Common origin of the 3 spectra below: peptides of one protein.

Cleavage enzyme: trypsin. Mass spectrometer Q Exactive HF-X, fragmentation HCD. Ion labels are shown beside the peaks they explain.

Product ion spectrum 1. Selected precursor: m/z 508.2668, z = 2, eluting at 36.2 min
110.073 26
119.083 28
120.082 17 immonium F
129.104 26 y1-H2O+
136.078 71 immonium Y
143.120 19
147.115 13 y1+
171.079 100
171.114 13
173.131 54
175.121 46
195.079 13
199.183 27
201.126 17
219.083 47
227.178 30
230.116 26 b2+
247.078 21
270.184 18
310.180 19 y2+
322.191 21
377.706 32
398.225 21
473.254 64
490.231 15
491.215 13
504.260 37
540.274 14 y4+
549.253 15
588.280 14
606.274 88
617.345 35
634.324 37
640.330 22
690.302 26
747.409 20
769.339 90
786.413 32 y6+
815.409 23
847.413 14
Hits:
1) TQFVTEYK - high

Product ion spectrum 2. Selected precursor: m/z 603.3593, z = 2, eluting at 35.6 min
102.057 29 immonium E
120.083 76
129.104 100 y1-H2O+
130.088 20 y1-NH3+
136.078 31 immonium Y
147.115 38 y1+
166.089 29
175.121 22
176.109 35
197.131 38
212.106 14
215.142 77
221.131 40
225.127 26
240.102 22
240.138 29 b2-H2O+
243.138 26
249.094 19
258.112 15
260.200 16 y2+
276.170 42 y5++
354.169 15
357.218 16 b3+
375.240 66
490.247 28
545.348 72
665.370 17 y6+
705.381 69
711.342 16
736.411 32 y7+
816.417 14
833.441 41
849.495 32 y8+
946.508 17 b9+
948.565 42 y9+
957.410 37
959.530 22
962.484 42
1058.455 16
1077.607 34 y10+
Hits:
1) KEVLANGAYLK - high

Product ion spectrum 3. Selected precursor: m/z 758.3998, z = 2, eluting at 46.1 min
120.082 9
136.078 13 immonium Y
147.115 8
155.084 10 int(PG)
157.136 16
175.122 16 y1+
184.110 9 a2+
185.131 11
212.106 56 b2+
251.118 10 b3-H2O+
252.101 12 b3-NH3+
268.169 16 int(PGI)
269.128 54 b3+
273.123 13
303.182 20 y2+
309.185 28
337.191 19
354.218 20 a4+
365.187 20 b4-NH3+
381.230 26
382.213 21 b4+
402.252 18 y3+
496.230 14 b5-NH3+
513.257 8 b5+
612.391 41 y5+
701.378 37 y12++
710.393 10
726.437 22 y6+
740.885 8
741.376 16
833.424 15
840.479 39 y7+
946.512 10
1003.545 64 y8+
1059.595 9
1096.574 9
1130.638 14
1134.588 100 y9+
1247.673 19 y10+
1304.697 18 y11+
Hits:
1) NPGIMYNNPIVQR - high
Likely also present: SANIALIHYTDGIK, 2+, precursor 758.42. Ions: 147.115 -> y1+; 273.123 -> b3+; 833.424 -> y7+; 946.512 -> y8+; 1059.595 -> y9+; 1130.638 -> y10+

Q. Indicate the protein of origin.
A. UDP-N-acetylmuramoylalanine--D-glutamate ligase (murD, A0AAW9K2X2, Carnobacterium maltaromaticum).

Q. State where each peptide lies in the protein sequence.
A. NPGIMYNNPIVQR (79-91), KEVLANGAYLK (248-258), TQFVTEYK (317-324).

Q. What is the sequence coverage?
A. A total of 32 of 460 residues (7%).